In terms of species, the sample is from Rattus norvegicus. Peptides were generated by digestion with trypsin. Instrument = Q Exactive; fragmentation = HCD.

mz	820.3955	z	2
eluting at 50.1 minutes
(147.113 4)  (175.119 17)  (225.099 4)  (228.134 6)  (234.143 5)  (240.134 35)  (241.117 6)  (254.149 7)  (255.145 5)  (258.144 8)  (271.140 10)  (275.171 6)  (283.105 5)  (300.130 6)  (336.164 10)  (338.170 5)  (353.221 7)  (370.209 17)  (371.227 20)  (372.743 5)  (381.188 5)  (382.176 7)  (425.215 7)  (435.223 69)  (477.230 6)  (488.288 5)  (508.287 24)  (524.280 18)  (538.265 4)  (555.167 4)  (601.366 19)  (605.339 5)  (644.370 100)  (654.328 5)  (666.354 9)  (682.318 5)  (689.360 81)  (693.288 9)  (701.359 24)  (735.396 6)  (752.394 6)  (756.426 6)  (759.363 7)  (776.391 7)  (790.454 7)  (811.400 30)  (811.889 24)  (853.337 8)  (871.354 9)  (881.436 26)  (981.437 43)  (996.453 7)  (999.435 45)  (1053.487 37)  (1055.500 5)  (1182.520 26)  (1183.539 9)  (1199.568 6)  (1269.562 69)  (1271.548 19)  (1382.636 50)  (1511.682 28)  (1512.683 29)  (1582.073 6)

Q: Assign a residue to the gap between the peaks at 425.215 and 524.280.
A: The step is 99.065; valine (V) has residue mass 99.068 and matches it.

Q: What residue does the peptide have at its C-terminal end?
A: Arginine, written R.

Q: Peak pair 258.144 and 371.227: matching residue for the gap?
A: The difference is 113.083, which corresponds to leucine or isoleucine (L/I), residue mass 113.084.

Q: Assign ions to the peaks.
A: 175.119 [y1], 240.134 [b2-H2O], 241.117 [b2-NH3], 258.144 [b2], 353.221 [b3-H2O], 371.227 [b3], 425.215 [y3], 524.280 [y4], 752.394 [y6], 759.363 [b7], 811.400 [precursor-H2O^2], 811.889 [precursor-NH3^2], 871.354 [b8-NH3], 881.436 [y7], 996.453 [y8], 1053.487 [y9], 1182.520 [y10], 1269.562 [y11], 1382.636 [y12], 1511.682 [y13], 1512.683 [y13 M+1]

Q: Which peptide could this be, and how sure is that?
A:
#1 KEISEGDEVEVYSR - 0.99

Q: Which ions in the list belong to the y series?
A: y1, y3, y4, y6, y7, y8, y9, y10, y11, y12 and y13.

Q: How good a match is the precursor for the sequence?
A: With a calculated m/z of 820.3941, the error comes to +1.7 ppm.

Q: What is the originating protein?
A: RNA-binding protein FXR1 (Fxr1, Q5XI81), residues 57 to 70; it is shared, with other genes numbering 2.